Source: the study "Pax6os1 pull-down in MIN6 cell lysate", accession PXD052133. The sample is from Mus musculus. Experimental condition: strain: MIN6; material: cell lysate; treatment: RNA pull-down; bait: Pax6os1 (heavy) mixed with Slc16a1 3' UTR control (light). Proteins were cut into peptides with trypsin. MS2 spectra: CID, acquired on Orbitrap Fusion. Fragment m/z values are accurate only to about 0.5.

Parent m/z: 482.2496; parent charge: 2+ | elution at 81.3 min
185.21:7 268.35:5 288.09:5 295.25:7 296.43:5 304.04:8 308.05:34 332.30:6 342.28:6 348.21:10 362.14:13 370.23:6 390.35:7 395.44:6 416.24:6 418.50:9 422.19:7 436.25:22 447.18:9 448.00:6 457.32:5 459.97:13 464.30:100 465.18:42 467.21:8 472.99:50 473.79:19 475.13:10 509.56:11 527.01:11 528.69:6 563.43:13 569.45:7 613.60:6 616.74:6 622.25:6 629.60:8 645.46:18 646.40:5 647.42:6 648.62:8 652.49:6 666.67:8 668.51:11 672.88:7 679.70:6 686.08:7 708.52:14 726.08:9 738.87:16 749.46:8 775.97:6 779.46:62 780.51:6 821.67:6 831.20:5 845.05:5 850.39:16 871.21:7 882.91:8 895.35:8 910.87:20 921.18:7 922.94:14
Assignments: y2 (332.30) | y5 (708.52) | y6 (779.46) | y7 (850.39) | b4 (370.23) | b5-H2O (467.21) | a4 (342.28) | a5 (457.32) | precursor-H2O 2+ (472.99) | y6 isotope (780.51)
Match: LAANDFFR[Label:13C(6)15N(4)]
Confidence: high
Modified residues: a heavy SILAC label on R8; Monoisotopic mass: 962.4849 Da; Share of listed intensity explained: 22%; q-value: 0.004; Organism: Mus musculus; Measured neutral mass: 962.485 Da; Order not fixed by the main ion series: D5-F6, F7-R8